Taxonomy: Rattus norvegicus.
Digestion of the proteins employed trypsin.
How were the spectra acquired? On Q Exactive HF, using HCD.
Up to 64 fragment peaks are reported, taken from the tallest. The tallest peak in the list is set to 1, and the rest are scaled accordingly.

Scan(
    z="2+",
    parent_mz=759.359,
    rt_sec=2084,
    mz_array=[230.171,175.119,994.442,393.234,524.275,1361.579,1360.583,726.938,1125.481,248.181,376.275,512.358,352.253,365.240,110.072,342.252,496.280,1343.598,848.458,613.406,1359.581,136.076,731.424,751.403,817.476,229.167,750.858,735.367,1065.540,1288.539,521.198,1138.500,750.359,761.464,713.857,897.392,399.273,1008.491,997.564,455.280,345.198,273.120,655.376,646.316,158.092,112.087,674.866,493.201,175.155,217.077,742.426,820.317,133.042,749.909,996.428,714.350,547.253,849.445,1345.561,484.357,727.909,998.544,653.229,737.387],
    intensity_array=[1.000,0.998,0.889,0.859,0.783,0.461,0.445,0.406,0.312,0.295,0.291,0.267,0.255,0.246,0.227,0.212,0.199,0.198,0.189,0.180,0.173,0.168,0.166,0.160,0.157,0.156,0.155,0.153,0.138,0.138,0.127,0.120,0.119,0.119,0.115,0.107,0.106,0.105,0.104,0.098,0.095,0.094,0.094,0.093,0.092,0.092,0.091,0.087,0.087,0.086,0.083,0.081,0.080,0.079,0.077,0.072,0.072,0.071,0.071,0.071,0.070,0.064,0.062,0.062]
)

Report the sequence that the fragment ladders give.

The precursor ion at m/z 759.359 carries charge 2+, so its neutral mass is 1516.703 Da.

Here is the y series, read from the C-terminus and starting from water plus a proton (19.018):
y1 175.119: +156.101 = R
y? 897.392: +722.273 = unidentified residues
y? 994.442: +97.050 = P
y? 1125.481: +131.039 = M
MH+ exceeds the last y ion by 392.23, corresponding to Y with the terminal +229.16

Series: b; read from: N-terminus; start: a proton (1.007):
b1 393.234: +392.227 = Y with the terminal +229.16
b2 524.275: +131.041 = M
b? 735.367: +211.092 = tentatively N + P, order unknown
b? 848.458: +113.091 = L/I
b? 1008.491: +160.033 = C(+57.02)
b? 1343.598: +335.107 = unidentified residues
Delta mass, final b ion to full peptide (MH+ minus water): 156.10 = R

Across the two ladders, b 735.367 to the complement of y 897.392: 114.04 = possibly N, or G + G

So far the sequence reads (+229.16)-YMP[114.04 Da]LC(+57.02)[335.107 Da]R, with masses in place of the unread parts. Any L could be I.

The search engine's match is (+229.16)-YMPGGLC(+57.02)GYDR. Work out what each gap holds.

114.04: GG, 114.043 by calculation
335.107: GYD, 335.112 by calculation
Its calculated mass is 1516.701 Da, and the precursor gives 1516.703.

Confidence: firm
Assigned peaks: 112.09 immonium R-NH3; 133.04 immonium C(cam); 136.08 immonium Y; 158.09 y1-NH3; 175.12 y1; 230.17 cleaved tag; 273.12 y2-NH3; 365.24 a1; 393.23 b1; 493.20 y4-NH3; 496.28 a2; 524.28 b2; 653.23 y5-NH3; 735.37 b5; 750.36 parent-H2O²⁺; 750.86 parent-H2O²⁺ 13C; 848.46 b6; 897.39 y8; 994.44 y9; 1008.49 b7; 1125.48 y10; 1343.60 b10